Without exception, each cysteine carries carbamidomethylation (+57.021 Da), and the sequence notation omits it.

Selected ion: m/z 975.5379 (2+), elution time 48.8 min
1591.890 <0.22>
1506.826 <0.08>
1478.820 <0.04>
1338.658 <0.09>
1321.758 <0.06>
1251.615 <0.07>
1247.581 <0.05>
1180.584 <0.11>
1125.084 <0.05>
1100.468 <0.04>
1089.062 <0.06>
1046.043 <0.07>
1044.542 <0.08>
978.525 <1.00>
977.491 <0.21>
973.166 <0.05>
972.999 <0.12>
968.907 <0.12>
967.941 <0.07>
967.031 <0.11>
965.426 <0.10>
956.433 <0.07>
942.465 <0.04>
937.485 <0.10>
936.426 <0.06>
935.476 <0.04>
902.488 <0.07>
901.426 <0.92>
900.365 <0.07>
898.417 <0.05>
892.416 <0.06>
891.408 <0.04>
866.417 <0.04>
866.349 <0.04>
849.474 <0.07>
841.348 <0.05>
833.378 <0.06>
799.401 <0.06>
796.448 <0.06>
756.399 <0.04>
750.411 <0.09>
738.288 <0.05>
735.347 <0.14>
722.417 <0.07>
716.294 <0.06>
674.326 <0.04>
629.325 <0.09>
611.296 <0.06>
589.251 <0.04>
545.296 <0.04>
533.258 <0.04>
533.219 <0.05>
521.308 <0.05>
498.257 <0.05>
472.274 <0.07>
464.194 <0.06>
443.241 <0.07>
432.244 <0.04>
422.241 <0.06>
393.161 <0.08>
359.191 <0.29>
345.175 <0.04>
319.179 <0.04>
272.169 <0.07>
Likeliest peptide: SKLDGQPELFIHIIPDK (confidence 0.90)
PTMs: none | Formula: C90H144N22O26 | Calculated mass: 1949.0622 Da | Precursor error: -0.5 ppm | Cleavages seen: 6 of 16 | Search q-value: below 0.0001
Fragment matches:
1591.890 <0.22> [b14]
1506.826 <0.08> [y13]
1478.820 <0.04> [b13]
1338.658 <0.09> [?]
1321.758 <0.06> [y11]
1251.615 <0.07> [?]
1247.581 <0.05> [?]
1180.584 <0.11> [?]
1125.084 <0.05> [?]
1100.468 <0.04> [?]
1089.062 <0.06> [?]
1046.043 <0.07> [?]
1044.542 <0.08> [?]
978.525 <1.00> [?]
977.491 <0.21> [?]
973.166 <0.05> [?]
972.999 <0.12> [?]
968.907 <0.12> [?]
967.941 <0.07> [?]
967.031 <0.11> [p-NH3^2]
965.426 <0.10> [?]
956.433 <0.07> [?]
942.465 <0.04> [?]
937.485 <0.10> [?]
936.426 <0.06> [?]
935.476 <0.04> [?]
902.488 <0.07> [b16^2]
901.426 <0.92> [?]
900.365 <0.07> [?]
898.417 <0.05> [?]
892.416 <0.06> [?]
891.408 <0.04> [?]
866.417 <0.04> [?]
866.349 <0.04> [?]
849.474 <0.07> [?]
841.348 <0.05> [?]
833.378 <0.06> [?]
799.401 <0.06> [?]
796.448 <0.06> [b14^2]
756.399 <0.04> [?]
750.411 <0.09> [?]
738.288 <0.05> [?]
735.347 <0.14> [?]
722.417 <0.07> [y6]
716.294 <0.06> [?]
674.326 <0.04> [?]
629.325 <0.09> [b6]
611.296 <0.06> [?]
589.251 <0.04> [?]
545.296 <0.04> [?]
533.258 <0.04> [?]
533.219 <0.05> [?]
521.308 <0.05> [?]
498.257 <0.05> [?]
472.274 <0.07> [y4]
464.194 <0.06> [?]
443.241 <0.07> [?]
432.244 <0.04> [?]
422.241 <0.06> [?]
393.161 <0.08> [?]
359.191 <0.29> [y3]
345.175 <0.04> [?]
319.179 <0.04> [?]
272.169 <0.07> [?]

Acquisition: The sample was prepared from Arabidopsis thaliana. Recorded for this sample: extract: IgG bead affinity purification, in-gel tryptic digest. The digestion used trypsin. Spectrometer: maXis.